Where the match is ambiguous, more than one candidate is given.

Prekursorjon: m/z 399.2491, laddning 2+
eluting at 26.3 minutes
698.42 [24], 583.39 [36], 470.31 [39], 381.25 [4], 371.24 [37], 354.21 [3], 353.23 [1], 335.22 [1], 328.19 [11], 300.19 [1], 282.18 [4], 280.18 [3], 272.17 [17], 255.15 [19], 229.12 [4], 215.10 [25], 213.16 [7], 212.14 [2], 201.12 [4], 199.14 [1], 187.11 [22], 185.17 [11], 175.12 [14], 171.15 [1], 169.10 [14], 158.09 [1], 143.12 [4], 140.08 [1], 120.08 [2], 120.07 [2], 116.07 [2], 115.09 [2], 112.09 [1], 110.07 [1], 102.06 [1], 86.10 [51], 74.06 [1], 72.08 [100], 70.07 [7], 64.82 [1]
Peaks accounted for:
175.12 → y1
272.17 → y2
371.24 → y3
470.31 → y4
583.39 → y5
698.42 → y6
215.10 → b2
328.19 → b3
158.09 → y1-NH3
255.15 → y2-NH3
353.23 → y3-H2O
354.21 → y3-NH3
187.11 → a2
300.19 → a3
171.15 → internal VV-CO
185.17 → internal LV-CO
199.14 → internal VV
201.12 → internal DL-CO
213.16 → internal LV
229.12 → internal DL
70.07 → imm P
72.08 → imm V
86.10 → imm L/I
112.09 → imm R-NH3
Matches:
1) VDLVVPR, 0.99
Monoisotopic mass: 796.4807 Da
Precursor mass error: +3.7 ppm
Matched intensity: 91%
Backbone bonds with an ion: 6 of 6

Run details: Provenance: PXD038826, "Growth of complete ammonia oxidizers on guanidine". The origin of the sample is Candidatus Nitrospira inopinata. Proteins were proteolysed with trypsin. Spectra were acquired by HCD fragmentation; the instrument was Q Exactive HF.